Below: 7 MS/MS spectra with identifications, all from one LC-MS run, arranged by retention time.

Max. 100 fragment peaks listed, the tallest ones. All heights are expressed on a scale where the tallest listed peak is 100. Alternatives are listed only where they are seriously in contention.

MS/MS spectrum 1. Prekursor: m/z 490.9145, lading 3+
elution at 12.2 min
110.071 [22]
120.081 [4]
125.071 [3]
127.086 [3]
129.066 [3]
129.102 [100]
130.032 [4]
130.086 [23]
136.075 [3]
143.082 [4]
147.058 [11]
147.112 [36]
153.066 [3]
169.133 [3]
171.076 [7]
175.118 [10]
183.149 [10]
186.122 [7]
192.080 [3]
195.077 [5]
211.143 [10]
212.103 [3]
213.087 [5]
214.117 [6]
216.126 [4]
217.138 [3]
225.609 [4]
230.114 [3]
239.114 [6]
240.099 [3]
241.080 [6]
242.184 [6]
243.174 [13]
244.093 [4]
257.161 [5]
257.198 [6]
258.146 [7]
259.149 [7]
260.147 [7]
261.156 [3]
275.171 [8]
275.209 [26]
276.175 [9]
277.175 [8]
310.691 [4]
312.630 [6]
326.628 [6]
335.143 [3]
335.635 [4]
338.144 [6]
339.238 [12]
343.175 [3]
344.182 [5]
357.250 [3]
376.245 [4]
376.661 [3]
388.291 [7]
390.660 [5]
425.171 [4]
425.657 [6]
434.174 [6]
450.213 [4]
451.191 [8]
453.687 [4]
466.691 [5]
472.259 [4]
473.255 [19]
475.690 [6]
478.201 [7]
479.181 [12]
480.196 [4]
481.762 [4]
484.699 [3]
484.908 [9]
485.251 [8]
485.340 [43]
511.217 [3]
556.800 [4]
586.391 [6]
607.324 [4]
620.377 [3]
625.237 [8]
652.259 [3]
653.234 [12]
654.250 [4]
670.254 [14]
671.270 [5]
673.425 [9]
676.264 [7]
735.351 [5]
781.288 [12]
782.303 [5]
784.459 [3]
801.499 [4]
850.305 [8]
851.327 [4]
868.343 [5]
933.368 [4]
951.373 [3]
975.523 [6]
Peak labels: 147.112 -> y1 +K | 275.209 -> y2 +K | 388.291 -> y3 +L | 485.340 -> y4 +P | 243.174 -> y4 2+ | 586.391 -> y5 +T | 673.425 -> y6 +S | 975.523 -> y8 +C[+71.0371]Q | 556.800 -> y9 2+ +H | 607.324 -> y10 2+ +T | 670.254 -> b5 | 335.635 -> b5 2+ | 129.102 -> y1-H2O | 130.086 -> y1-NH3 | 257.198 -> y2-H2O | 784.459 -> y7-NH3 | 240.099 -> b2-H2O | 241.080 -> b2-NH3 | 478.201 -> b4-H2O | 479.181 -> b4-NH3 | 652.259 -> b5-H2O | 653.234 -> b5-NH3 | 326.628 -> b5-H2O 2+ | 781.288 -> b6-NH3 | 390.660 -> b6-H2O 2+ | 868.343 -> b7-NH3 | 434.174 -> b7-H2O 2+ | 484.699 -> b8-H2O 2+ | 230.114 -> a2 | 484.908 -> prec-H2O 3+ | 339.238 -> int. PLK | 110.071 -> imm H
Leading candidate: QETHC[+71.0371]QSTPLKK - probable
From protein: Anillin (ANLN, Q9NQW6) | Species: Homo sapiens | Observed mass: 1469.722 Da

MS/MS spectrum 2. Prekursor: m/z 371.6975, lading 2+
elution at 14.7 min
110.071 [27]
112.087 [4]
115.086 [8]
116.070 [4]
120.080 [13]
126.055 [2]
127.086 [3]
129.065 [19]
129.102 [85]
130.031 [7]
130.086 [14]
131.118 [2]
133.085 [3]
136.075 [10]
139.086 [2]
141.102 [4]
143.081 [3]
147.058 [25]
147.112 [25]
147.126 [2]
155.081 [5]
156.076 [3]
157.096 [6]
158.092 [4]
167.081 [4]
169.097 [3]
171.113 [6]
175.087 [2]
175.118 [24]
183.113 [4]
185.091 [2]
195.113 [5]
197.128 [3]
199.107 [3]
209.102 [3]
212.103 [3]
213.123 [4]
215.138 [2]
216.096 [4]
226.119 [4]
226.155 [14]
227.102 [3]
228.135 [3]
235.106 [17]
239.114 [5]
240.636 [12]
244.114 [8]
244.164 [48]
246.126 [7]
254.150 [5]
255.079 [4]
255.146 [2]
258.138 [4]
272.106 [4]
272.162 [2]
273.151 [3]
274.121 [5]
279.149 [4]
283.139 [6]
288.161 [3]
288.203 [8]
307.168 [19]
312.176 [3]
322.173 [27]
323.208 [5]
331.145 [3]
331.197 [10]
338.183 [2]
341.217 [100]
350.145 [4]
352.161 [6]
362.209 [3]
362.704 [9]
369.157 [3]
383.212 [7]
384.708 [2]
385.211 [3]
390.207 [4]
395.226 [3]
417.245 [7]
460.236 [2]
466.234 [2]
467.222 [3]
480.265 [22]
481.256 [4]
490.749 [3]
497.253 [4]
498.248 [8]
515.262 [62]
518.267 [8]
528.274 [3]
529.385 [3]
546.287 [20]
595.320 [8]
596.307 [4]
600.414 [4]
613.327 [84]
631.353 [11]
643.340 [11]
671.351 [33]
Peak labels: 147.112 -> y1 +K | 244.164 -> y2 +P | 341.217 -> y3 +P | 515.262 -> y4 +C[+71.0371] | 671.351 -> y6 +GV | 129.065 -> b2 +AG | 228.135 -> b3 +V | 129.102 -> y1-H2O | 130.086 -> y1-NH3 | 226.155 -> y2-H2O | 323.208 -> y3-H2O | 497.253 -> y4-H2O | 331.145 -> int. GVC[+71.0371] | 369.157 -> int. C[+71.0371]PP
Leading candidate: AGVC[+71.0371]PPK - probable
From protein: Antileukoproteinase (SLPI, P03973) | Species: Homo sapiens | Observed mass: 741.380 Da

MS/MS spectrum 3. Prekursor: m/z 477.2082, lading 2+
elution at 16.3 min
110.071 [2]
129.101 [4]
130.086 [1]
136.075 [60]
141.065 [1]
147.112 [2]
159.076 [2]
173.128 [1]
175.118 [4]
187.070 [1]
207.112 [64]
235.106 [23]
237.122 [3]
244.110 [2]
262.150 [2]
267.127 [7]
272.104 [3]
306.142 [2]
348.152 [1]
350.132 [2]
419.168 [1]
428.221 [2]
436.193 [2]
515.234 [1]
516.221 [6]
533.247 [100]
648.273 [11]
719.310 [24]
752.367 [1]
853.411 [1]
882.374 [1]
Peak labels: 175.118 -> y1 +R | 262.150 -> y2 +S | 436.193 -> y3 +C[+71.0371] | 533.247 -> y4 +P | 267.127 -> y4 2+ | 648.273 -> y5 +D | 719.310 -> y6 +A | 882.374 -> y7 +Y | 235.106 -> b2 +AY | 306.142 -> b3 +A | 419.168 -> y3-NH3 | 515.234 -> y4-H2O | 516.221 -> y4-NH3 | 207.112 -> a2 | 159.076 -> int. AD-CO | 187.070 -> int. AD | 244.110 -> int. PC[+71.0371]-CO | 272.104 -> int. PC[+71.0371] | 350.132 -> int. YAD | 136.075 -> imm Y
Leading candidate: AYADPC[+71.0371]SR - probable
From protein: G patch domain-containing protein 4 (GPATCH4, Q5T3I0) | Species: Homo sapiens | Observed mass: 952.402 Da

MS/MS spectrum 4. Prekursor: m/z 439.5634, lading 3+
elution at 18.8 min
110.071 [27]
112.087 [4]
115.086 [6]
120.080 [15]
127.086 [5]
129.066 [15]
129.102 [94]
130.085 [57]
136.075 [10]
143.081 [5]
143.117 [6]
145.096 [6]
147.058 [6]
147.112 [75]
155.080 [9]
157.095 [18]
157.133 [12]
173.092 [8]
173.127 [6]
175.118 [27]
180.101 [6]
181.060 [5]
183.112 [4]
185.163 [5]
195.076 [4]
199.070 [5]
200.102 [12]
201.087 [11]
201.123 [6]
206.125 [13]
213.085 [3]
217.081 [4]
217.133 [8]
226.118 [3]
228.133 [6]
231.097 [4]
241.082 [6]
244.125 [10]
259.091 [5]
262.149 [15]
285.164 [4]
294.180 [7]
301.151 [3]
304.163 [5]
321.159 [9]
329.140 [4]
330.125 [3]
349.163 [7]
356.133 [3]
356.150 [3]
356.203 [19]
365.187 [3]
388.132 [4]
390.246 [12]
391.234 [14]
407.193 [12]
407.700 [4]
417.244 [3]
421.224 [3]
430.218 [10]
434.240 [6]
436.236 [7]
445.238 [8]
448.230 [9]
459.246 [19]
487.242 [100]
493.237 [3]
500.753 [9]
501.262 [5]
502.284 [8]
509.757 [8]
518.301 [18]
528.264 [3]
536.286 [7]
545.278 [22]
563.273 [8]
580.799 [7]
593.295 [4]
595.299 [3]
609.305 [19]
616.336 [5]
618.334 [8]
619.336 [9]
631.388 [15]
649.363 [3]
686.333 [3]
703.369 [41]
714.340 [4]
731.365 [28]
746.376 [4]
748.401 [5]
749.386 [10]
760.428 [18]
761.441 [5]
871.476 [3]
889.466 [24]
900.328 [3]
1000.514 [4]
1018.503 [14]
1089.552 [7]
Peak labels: 175.118 -> y1 +R | 262.149 -> y2 +S | 390.246 -> y3 +K | 518.301 -> y4 +Q | 631.388 -> y5 +L | 760.428 -> y6 +E | 889.466 -> y7 +E | 445.238 -> y7 2+ | 1018.503 -> y8 +E | 509.757 -> y8 2+ | 1089.552 -> y9 +A | 545.278 -> y9 2+ | 580.799 -> y10 2+ +A | 609.305 -> y11 2+ +G | 157.095 -> b2 +VG | 228.133 -> b3 +A | 528.264 -> b10 2+ | 436.236 -> y7-H2O 2+ | 1000.514 -> y8-H2O | 500.753 -> y8-H2O 2+ | 563.273 -> b11-NH3 2+ | 129.102 -> a2 | 200.102 -> int. GAA | 330.125 -> int. AEE | 388.132 -> int. EEE | 112.087 -> imm R-NH3
Leading candidate: VGAAEEELQKSR - confident
PTMs: none | Monoisotopic mass: 1315.6732 Da | Precursor mass error: -3.7 ppm | From protein: Ribosome-binding protein 1 (RRBP1, Q9P2E9) | Species: Homo sapiens | Observed mass: 1315.668 Da
Likely also present: RQAMPFK [z=2] - 147.112 -> y1 | 285.164 -> b2 | 294.180 -> y2 | 356.203 -> b3 | 391.234 -> y3 | 487.242 -> b4 | 731.365 -> b6

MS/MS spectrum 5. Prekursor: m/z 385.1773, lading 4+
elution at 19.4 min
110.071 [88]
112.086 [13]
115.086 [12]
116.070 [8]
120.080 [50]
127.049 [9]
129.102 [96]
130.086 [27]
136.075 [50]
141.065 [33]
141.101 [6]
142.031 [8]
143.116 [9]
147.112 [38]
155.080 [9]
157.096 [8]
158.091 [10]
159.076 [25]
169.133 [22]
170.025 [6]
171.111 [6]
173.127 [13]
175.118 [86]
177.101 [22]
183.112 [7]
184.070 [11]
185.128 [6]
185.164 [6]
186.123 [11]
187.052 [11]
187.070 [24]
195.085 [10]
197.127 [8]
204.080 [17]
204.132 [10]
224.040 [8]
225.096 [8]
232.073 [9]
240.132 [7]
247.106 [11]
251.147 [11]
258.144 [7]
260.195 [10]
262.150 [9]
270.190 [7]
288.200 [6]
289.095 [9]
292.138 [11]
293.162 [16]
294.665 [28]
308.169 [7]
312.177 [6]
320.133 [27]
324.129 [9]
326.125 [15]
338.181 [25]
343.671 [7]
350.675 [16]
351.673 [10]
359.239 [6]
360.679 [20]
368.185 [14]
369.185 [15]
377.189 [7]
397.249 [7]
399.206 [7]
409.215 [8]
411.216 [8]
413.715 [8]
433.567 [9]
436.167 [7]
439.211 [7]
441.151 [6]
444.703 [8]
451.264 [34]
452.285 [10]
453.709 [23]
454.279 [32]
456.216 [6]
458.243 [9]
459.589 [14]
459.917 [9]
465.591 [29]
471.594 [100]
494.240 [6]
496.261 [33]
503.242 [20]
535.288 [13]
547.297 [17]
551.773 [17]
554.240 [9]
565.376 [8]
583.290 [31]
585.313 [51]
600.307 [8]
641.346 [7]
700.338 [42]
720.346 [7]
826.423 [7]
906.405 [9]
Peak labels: 175.118 -> y1 +R | 262.150 -> y2 +S | 399.206 -> y3 +H | 496.261 -> y4 +P | 583.290 -> y5 +S | 720.346 -> y6 +H | 360.679 -> y6 2+ | 906.405 -> y8 +GE | 453.709 -> y8 2+ | 503.242 -> y9 2+ +V | 551.773 -> y10 2+ +P | 368.185 -> y10 3+ | 232.073 -> b2 +GC[+71.0371] | 289.095 -> b3 +G | 436.167 -> b4 +F | 158.091 -> y1-NH3 | 351.673 -> y6-H2O 2+ | 444.703 -> y8-H2O 2+ | 494.240 -> y9-H2O 2+ | 204.080 -> a2 | 324.129 -> int. GEH | 110.071 -> imm H | 112.086 -> imm R-NH3 | 120.080 -> imm F
Leading candidate: GC[+71.0371]GFPVGEHSPHSR - probable
From protein: Microtubule cross-linking factor 1 (MTCL1, Q9Y4B5) | Species: Homo sapiens | Observed mass: 1536.680 Da

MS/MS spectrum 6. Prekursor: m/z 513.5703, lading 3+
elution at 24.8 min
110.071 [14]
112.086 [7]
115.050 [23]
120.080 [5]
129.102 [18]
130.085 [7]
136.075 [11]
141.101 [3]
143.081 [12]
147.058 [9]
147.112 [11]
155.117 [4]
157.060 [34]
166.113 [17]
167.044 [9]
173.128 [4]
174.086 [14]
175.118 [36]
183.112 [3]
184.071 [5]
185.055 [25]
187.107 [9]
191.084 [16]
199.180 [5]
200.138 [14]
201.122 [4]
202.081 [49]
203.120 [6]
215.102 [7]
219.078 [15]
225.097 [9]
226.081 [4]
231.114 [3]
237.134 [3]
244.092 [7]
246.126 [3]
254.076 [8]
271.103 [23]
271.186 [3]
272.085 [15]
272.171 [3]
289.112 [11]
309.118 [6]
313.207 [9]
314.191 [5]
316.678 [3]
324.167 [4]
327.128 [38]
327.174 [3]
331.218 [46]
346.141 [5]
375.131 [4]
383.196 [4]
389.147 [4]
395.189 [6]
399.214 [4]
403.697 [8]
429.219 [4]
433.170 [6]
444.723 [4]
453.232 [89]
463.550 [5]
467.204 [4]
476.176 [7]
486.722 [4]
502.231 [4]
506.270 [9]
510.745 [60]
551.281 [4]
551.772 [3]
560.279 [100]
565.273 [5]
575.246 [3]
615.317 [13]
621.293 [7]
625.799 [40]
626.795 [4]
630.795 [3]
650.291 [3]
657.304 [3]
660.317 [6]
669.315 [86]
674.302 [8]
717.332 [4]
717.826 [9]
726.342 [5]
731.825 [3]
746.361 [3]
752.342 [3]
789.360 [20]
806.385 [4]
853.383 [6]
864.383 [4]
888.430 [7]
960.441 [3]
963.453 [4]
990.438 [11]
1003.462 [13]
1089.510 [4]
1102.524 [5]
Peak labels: 175.118 -> y1 +R | 331.218 -> y2 +R | 166.113 -> y2 2+ | 316.678 -> y5 2+ +SVD | 806.385 -> y6 +C[+71.0371] | 403.697 -> y6 2+ | 453.232 -> y7 2+ +V | 510.745 -> y8 2+ +D | 560.279 -> y9 2+ +V | 625.799 -> y10 2+ +M | 669.315 -> y11 2+ +S | 726.342 -> y12 2+ +N | 202.081 -> b2 +SN | 289.112 -> b3 +S | 313.207 -> y2-H2O | 314.191 -> y2-NH3 | 429.219 -> y3-NH3 | 615.317 -> y5-NH3 | 789.360 -> y6-NH3 | 395.189 -> y6-NH3 2+ | 888.430 -> y7-NH3 | 444.723 -> y7-NH3 2+ | 1003.462 -> y8-NH3 | 502.231 -> y8-NH3 2+ | 1102.524 -> y9-NH3 | 717.332 -> y12-H2O 2+ | 717.826 -> y12-NH3 2+ | 184.071 -> b2-H2O | 185.055 -> b2-NH3 | 271.103 -> b3-H2O | 272.085 -> b3-NH3 | 174.086 -> a2 | 187.107 -> int. SV | 191.084 -> int. SM-CO | 203.120 -> int. MV-CO | 215.102 -> int. VD | 219.078 -> int. SM | 231.114 -> int. MV | 346.141 -> int. MVD | 389.147 -> int. DVC[+71.0371] | 433.170 -> int. SMVD | 476.176 -> int. DVC[+71.0371]S | 112.086 -> imm R-NH3
Leading candidate: SNSMVDVC[+71.0371]SVDRR - probable
From protein: Guanine nucleotide-binding protein-like 3-like protein (GNL3L, Q9NVN8) | Species: Homo sapiens | Observed mass: 1537.689 Da
Likely also present: NISHVHTMDFSPR [z=3] - 272.171 -> y2 | 506.270 -> y4 | 621.293 -> y5 | 853.383 -> y7 | 990.438 -> y8 | 1089.510 -> y9

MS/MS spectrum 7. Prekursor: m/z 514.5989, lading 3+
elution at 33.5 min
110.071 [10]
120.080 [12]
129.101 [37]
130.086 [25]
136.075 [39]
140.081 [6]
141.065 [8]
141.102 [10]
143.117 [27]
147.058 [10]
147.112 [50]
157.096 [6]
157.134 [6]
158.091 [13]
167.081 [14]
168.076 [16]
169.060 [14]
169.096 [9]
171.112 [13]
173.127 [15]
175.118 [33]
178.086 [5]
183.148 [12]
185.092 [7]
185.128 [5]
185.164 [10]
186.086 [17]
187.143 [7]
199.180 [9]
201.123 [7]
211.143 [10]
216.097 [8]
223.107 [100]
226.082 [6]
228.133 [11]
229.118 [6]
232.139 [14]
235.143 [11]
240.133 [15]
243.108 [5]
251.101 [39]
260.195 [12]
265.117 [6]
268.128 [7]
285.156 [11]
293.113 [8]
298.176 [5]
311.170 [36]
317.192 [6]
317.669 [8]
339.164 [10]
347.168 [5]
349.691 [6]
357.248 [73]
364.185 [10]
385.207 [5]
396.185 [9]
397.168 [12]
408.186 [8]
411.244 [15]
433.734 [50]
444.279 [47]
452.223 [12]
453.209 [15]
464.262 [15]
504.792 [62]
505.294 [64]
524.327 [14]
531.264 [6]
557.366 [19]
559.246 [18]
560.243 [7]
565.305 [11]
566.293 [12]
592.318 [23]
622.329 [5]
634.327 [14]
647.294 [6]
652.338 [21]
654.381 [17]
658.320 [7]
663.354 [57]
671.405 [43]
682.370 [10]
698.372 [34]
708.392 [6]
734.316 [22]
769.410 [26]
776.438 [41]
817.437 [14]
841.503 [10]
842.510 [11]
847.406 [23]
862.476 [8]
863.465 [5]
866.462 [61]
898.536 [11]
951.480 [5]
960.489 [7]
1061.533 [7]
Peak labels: 175.118 -> y1 +R | 411.244 -> y3 +VH | 524.327 -> y4 +L | 698.372 -> y5 +C[+71.0371] | 349.691 -> y5 2+ | 769.410 -> y6 +A | 385.207 -> y6 2+ | 866.462 -> y7 +P | 433.734 -> y7 2+ | 186.086 -> b2 +QG | 285.156 -> b3 +V | 168.076 -> b2-H2O | 169.060 -> b2-NH3 | 268.128 -> b3-NH3 | 396.185 -> b4-H2O | 397.168 -> b4-NH3 | 559.246 -> b5-H2O | 658.320 -> b6-H2O | 158.091 -> a2 | 110.071 -> imm H | 136.075 -> imm Y
Leading candidate: QGVEYVPAC[+71.0371]LVHR - probable
From protein: Surfeit locus protein 2 (SURF2, Q15527) | Species: Homo sapiens | Observed mass: 1540.775 Da
Likely also present: QGGLNLSPLK [z=2] - 147.112 -> y1 | 243.108 -> b3 | 260.195 -> y2 | 357.248 -> y3 | 444.279 -> y4 | 557.366 -> y5 | 671.405 -> y6 | 841.503 -> y8 | 898.536 -> y9

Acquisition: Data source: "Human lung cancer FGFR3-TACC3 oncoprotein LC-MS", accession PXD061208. The origin of the sample is Homo sapiens. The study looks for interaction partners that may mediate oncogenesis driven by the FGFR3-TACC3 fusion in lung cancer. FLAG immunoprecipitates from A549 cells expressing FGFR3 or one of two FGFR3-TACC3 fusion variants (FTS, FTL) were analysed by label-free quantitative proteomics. Sample details: strain: A549; material: cell lysate immunoprecipitate; extract: anti-FLAG immunoprecipitation. The peptides come from proteins digested with trypsin. These are HCD spectra acquired on Orbitrap Exploris 480.